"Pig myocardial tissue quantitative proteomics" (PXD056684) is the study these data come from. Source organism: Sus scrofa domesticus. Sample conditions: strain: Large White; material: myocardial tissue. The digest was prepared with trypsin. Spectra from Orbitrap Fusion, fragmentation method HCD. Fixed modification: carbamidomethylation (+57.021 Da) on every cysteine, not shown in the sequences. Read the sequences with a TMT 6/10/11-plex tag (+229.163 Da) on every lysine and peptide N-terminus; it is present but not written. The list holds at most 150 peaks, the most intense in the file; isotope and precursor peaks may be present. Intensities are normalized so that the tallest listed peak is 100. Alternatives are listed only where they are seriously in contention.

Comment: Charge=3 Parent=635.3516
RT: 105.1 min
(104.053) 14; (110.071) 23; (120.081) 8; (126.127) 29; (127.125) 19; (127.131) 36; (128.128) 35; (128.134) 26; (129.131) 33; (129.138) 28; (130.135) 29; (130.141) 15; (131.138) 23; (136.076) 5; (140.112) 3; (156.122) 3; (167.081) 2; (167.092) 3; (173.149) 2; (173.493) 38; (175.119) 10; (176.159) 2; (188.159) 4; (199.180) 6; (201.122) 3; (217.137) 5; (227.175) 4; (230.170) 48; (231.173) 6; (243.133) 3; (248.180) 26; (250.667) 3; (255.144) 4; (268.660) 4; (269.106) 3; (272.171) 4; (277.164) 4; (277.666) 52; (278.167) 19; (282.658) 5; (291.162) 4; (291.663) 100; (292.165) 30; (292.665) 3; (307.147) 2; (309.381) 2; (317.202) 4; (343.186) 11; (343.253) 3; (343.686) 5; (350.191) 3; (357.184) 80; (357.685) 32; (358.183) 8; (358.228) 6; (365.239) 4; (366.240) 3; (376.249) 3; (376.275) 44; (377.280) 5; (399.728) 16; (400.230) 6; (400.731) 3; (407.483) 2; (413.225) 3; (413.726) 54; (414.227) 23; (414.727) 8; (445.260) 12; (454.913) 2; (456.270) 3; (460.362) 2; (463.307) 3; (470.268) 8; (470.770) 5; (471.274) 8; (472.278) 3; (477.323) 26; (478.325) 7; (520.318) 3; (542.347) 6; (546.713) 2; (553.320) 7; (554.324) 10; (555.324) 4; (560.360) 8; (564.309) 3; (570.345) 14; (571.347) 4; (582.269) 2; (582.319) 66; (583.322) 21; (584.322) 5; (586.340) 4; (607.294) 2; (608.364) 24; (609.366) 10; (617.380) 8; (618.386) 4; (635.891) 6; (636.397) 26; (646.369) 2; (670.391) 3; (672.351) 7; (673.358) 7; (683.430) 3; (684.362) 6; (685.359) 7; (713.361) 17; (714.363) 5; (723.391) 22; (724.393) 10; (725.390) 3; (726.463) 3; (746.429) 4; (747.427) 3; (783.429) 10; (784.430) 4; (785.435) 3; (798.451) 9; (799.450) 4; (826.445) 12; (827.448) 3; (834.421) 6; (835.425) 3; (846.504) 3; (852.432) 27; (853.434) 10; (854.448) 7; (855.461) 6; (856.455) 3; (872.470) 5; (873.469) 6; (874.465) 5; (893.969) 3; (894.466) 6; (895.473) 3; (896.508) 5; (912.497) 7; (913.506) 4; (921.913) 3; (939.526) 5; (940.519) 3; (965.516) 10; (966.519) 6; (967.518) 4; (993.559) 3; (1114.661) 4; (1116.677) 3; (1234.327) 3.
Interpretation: QSHMLLIEDMTK (99%)
Theoretical neutral mass: 1903.0313 Da; Error: +0.9 ppm; Intensity explained: 67%; Bond coverage: 11 of 11; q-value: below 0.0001
Peak assignments: 376.28: y1 | 477.32: y2 | 608.36: y3 | 723.39: y4 | 852.43: y5 | 965.52: y6 | 358.23: b1 | 445.26: b2 | 582.32: b3 | 291.66: b3 2+ | 713.36: b4 | 357.18: b4 2+ | 826.45: b5 | 413.73: b5 2+ | 939.53: b6 | 470.27: b6 2+ | 834.42: y5-H2O | 564.31: b3-H2O | 282.66: b3-H2O 2+ | 554.32: a3 | 199.18: internal LL-CO | 227.18: internal LL | 243.13: internal IE | 269.11: internal HM | 104.05: immonium M | 110.07: immonium H | 230.17: intact tag | 126.13: reporter | 127.13: reporter | 127.13: reporter | 128.13: reporter | 128.13: reporter | 129.13: reporter | 129.14: reporter | 130.14: reporter | 130.14: reporter | 131.14: reporter | 231.17: intact tag isotope | 292.17: b3 2+ isotope | 292.67: b3 2+ 2nd isotope | 357.69: b4 2+ isotope | 358.18: b4 2+ 2nd isotope | 377.28: y1 isotope | 414.23: b5 2+ isotope | 414.73: b5 2+ 2nd isotope | 470.77: b6 2+ isotope | 478.33: y2 isotope | 555.32: a3 isotope | 583.32: b3 isotope | 584.32: b3 2nd isotope | 609.37: y3 isotope | 714.36: b4 isotope | 724.39: y4 isotope | 725.39: y4 2nd isotope | 827.45: b5 isotope | 835.43: y5-H2O isotope | 853.43: y5 isotope | 966.52: y6 isotope | 967.52: y6 2nd isotope
Another precursor seems to contribute: SPGVIDNPLVMHQLR [z=3] - 175.12: y1 | 471.27: b3 | 553.32: y4 | 570.35: b4 | 683.43: b5 | 684.36: y5 | 783.43: y6 | 798.45: b6 | 896.51: y7 | 912.50: b7 | 993.56: y8